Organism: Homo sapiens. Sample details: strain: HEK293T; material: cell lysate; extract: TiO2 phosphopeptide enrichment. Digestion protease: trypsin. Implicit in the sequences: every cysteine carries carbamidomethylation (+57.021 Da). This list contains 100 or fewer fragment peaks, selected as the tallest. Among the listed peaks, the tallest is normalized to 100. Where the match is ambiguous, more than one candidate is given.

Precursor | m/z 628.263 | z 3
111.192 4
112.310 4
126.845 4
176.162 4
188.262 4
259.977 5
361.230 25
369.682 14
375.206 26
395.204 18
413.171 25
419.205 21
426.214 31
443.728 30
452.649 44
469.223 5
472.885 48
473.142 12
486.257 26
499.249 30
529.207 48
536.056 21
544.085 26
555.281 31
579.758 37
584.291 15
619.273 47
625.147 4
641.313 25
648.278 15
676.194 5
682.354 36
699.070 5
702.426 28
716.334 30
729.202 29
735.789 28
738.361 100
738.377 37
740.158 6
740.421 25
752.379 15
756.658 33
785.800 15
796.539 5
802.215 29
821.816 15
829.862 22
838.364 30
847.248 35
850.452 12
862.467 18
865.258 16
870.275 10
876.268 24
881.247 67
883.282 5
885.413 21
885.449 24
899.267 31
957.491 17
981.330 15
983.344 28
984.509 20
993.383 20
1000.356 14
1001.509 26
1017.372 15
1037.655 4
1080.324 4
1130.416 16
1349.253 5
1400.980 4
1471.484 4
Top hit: QLGGGY(ph)Y(ph)VFPGASHNR
Certainty: 0.90
Mods: phosphorylation on Y6 and phosphorylation on Y7 | Calculated mass: 1881.7601 Da | Matched intensity: 26% | Cleavages seen: 7 of 15 | Taxon: Homo sapiens | Precursor neutral mass: 1881.767 Da | Stretches of unproven order: Q1-G5, A12-S13, H14-R16
Annotation:
* 369.682 = y7 2+
* 395.204 = b5-H2O
* 426.214 = y3
* 544.085 = internal GY(ph)Y(ph)
* 584.291 = y5
* 641.313 = y6
* 735.789 = y11 2+
* 738.361 = y7
* 881.247 = b7-H2O
* 885.449 = y8
* 899.267 = b7
* 981.330 = b8-NH3
* 984.509 = y9